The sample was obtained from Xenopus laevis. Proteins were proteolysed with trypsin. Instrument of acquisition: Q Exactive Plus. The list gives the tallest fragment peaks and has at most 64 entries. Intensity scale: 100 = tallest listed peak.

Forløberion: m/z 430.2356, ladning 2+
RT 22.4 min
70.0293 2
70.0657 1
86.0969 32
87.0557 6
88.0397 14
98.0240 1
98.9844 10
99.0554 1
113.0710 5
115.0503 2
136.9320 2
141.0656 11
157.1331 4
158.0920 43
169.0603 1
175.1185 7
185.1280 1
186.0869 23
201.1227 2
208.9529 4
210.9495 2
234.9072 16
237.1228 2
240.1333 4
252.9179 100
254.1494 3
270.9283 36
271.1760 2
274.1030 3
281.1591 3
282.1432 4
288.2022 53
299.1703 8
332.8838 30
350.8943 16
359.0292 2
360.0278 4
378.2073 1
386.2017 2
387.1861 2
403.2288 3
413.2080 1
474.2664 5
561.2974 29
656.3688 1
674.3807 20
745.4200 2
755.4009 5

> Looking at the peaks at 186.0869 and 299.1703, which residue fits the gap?
The residue matching the gap of 113.0834 is leucine or isoleucine (L/I), residue mass 113.0841.

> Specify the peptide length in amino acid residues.
8 residues.

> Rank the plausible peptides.
NALSADLR (prob. 0.99)

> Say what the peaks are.
86.0969 immonium L/I, 87.0557 a1, 88.0397 immonium D, 157.1331 internal AL-CO, 158.0920 a2, 169.0603 b2-NH3, 175.1185 y1, 185.1280 internal AL, 186.0869 b2, 201.1227 internal LS, 271.1760 a3, 274.1030 internal SAD, 281.1591 b3-H2O, 282.1432 b3-NH3, 288.2022 y2, 299.1703 b3, 386.2017 b4, 387.1861 internal LSAD, 403.2288 y3, 474.2664 y4, 561.2974 y5, 656.3688 y6-H2O, 674.3807 y6, 745.4200 y7

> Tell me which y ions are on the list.
y1, y2, y3, y4, y5, y6 and y7.

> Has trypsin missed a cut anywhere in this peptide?
No.

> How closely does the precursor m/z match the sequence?
The error is +0.8 ppm, given a calculated m/z of 430.2352.